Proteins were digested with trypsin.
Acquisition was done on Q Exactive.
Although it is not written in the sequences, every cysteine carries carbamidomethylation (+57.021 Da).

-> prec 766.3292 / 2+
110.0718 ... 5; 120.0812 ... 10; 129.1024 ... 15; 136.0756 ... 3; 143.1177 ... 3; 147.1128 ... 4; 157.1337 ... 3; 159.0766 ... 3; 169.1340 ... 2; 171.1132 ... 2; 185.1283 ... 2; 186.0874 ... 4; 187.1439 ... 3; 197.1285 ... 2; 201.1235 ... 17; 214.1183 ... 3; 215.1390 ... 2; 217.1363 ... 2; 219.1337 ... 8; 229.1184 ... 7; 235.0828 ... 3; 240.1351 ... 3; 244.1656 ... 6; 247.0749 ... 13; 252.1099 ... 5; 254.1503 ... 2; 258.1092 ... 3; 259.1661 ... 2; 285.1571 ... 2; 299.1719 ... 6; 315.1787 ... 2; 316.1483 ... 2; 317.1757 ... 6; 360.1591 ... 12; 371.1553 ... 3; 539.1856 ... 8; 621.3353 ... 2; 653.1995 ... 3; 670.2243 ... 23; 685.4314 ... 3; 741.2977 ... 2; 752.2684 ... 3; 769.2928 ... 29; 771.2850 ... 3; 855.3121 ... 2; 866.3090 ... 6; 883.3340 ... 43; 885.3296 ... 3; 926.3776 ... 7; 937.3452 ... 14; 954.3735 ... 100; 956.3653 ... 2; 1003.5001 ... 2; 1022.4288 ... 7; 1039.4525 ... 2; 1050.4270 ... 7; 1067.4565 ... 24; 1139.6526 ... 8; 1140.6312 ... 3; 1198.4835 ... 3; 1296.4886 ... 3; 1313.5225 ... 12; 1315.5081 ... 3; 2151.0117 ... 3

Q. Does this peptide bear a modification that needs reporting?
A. No, none.

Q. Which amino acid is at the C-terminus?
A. S, serine.

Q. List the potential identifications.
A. NHDGDMVNAIMDLS, 99%

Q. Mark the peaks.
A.
mz,ion
219.1337,y2
252.1099,b2
539.1856,b5
670.2243,b6
769.2928,b7
883.3340,b8
954.3735,b9
1067.4565,b10
1313.5225,b12
201.1235,y2-H2O
316.1483,y3-H2O
235.0828,b2-NH3
653.1995,b6-NH3
752.2684,b7-NH3
866.3090,b8-NH3
937.3452,b9-NH3
1050.4270,b10-NH3
1296.4886,b12-NH3
741.2977,a7
926.3776,a9
157.1337,AI-CO internal
185.1283,AI internal
186.0874,NA internal
214.1183,VN internal
229.1184,DL internal
247.0749,DM internal
285.1571,VNA internal
299.1719,NAI internal
360.1591,IMD internal
110.0718,immonium H

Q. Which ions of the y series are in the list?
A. y2.

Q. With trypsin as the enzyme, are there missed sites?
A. There are none.

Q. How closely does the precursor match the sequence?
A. By calculation the m/z is 766.3294, which means an error of -0.3 ppm.

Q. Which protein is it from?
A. Nascent polypeptide-associated complex subunit alpha (EGD2, Q5ANP2), residues 165 to 178.